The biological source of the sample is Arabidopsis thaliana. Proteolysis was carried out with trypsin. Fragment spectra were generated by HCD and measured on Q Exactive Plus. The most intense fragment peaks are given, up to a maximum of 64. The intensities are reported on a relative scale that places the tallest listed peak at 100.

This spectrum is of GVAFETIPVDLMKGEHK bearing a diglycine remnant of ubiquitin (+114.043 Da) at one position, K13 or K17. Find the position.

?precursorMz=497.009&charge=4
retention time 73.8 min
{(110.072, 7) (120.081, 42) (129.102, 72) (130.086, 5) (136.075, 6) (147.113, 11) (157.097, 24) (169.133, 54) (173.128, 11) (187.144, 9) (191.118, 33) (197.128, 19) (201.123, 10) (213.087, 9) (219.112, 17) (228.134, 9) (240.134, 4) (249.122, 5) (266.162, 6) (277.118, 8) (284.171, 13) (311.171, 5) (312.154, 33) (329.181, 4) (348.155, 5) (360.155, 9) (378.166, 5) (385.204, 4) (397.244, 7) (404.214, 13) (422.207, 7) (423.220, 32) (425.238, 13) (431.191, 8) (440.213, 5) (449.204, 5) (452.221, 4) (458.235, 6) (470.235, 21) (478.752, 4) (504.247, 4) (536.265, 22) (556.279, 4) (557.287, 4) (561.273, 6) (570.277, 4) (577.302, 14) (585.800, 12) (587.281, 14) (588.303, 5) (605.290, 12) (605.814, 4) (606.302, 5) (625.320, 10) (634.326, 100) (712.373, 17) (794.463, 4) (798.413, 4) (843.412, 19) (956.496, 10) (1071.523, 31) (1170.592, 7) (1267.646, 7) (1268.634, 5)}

The ion evidence from y1 at 147.113 and y2 at 284.171 matches a modified K13 and not a modification on K17. The modification lies on K13, hence GVAFETIPVDLMK(gg)GEHK.

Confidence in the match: firm
Labelled peaks:
| m/z | ion |
|---|---|
| 634.326 | y10(2+) |
| 129.102 | a2 |
| 169.133 | int PV-28 |
| 120.081 | immonium F |
| 312.154 | int PVD |
| 191.118 | int AF-28 |
| 423.220 | y10(3+) |
| 1071.523 | y8 |
| 157.097 | b2 |
| 536.265 | y8(2+) |
| 470.235 | y4 |
| 843.412 | y6 |
| 197.128 | int PV |
| 712.373 | y5 |
| 219.112 | int AF |
| 587.281 | b6-18 |
| 284.171 | y2 |
| 425.238 | int IPVD |
| 585.800 | y9(2+) |
| 605.290 | b6 |
| 147.113 | y1 |
| 956.496 | y7 |
| 625.320 | y10-18(2+) |
| 360.155 | int FET-18 |
| 228.134 | b3 |
| 277.118 | int FE |
| 1267.646 | y10 |
| 1170.592 | y9 |
| 110.072 | immonium H |
| 422.207 | y6(2+) |
| 266.162 | y2-18 |
| 378.166 | int FET |
| 348.155 | int AFE |
| 249.122 | int FE-28 |
| 449.204 | int AFET |
| 130.086 | y1-17 |
| 452.221 | y4-18 |
| 478.752 | y7(2+) |
| 798.413 | int PVDLMK(gg) |
| 504.247 | b5 |
| 556.279 | int PVDLM |